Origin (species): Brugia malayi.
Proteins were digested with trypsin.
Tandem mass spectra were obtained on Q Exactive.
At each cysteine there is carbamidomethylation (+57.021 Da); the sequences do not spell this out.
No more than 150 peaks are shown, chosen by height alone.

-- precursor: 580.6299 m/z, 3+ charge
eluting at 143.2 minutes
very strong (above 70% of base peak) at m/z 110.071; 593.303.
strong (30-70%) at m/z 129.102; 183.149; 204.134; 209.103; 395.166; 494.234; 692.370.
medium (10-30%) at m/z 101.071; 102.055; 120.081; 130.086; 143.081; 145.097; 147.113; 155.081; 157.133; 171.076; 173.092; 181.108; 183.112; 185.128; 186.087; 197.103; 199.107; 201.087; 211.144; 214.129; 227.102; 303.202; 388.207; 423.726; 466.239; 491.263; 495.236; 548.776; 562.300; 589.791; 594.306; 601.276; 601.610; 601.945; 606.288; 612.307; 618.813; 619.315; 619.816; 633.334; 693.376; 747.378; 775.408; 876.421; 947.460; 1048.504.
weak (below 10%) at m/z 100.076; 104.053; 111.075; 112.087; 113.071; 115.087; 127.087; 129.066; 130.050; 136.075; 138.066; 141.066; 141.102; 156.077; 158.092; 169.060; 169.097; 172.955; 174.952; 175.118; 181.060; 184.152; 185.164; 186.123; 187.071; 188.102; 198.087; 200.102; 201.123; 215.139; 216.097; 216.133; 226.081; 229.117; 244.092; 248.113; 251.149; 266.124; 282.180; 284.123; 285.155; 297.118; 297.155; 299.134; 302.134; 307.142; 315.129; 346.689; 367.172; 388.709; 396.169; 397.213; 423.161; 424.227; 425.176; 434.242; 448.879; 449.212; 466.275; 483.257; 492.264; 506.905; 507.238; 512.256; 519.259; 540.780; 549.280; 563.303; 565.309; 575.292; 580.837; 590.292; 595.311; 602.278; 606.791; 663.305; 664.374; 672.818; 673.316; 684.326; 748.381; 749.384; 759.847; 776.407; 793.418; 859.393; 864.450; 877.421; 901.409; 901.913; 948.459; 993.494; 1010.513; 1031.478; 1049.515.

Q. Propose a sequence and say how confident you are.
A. HAGEVVVTAENAAGMVGK
Confidence: almost certain

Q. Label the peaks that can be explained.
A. 147.113 -> y1; 204.134 -> y2; 303.202 -> y3; 434.242 -> y4; 491.263 -> y5; 562.300 -> y6; 633.334 -> y7; 747.378 -> y8; 876.421 -> y9; 947.460 -> y10; 1048.504 -> y11; 209.103 -> b2; 266.124 -> b3; 395.166 -> b4; 198.087 -> b4^2; 494.234 -> b5; 593.303 -> b6; 297.155 -> b6^2; 692.370 -> b7; 346.689 -> b7^2; 793.418 -> b8; 397.213 -> b8^2; 864.450 -> b9; 993.494 -> b10; 589.791 -> b12^2; 129.102 -> y1-H2O; 130.086 -> y1-NH3; 186.123 -> y2-H2O; 859.393 -> y9-NH3; 1031.478 -> y11-NH3; 248.113 -> b3-H2O; 575.292 -> b6-H2O; 775.408 -> b8-H2O; 388.207 -> b8-H2O^2; 423.726 -> b9-H2O^2; 181.108 -> a2; 367.172 -> a4; 466.239 -> a5; 565.309 -> a6; 664.374 -> a7; 101.071 -> int AG-CO; 115.087 -> int AA-CO; 129.066 -> int AG; 143.081 -> int AA; 145.097 -> int TA-CO; 155.081 -> int TA-H2O; 158.092 -> int NA-CO; 169.060 -> int GE-H2O; 173.092 -> int TA; 183.112 -> int VT-H2O; 186.087 -> int NA; 187.071 -> int GE; 200.102 -> int AAG; 201.087 -> int AE; 201.123 -> int VT; 216.097 -> int EN-CO; 226.081 -> int EN-H2O; 229.117 -> int EV; 244.092 -> int EN; 284.123 -> int TAE-H2O; 297.118 -> int AEN-H2O; 302.134 -> int TAE; 315.129 -> int AEN; 102.055 -> immonium E; 104.053 -> immonium M; 110.071 -> immonium H; 111.075 -> immonium H+i; 388.709 -> b8-H2O^2+i; 396.169 -> b4+i; 424.227 -> b9-H2O^2+i; 492.264 -> y5+i; 495.236 -> b5+i; 563.303 -> y6+i; 590.292 -> b12^2+i; 594.306 -> b6+i; 595.311 -> b6+2i; 693.376 -> b7+i; 748.381 -> y8+i; 749.384 -> y8+2i; 776.407 -> b8-H2O+i; 877.421 -> y9+i; 948.459 -> y10+i; 1049.515 -> y11+i

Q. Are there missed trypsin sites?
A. There are none.

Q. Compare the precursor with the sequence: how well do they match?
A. By calculation the m/z is 580.6297, which means an error of +0.4 ppm.

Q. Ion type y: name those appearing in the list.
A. y1, y2, y3, y4, y5, y6, y7, y8, y9, y10 and y11.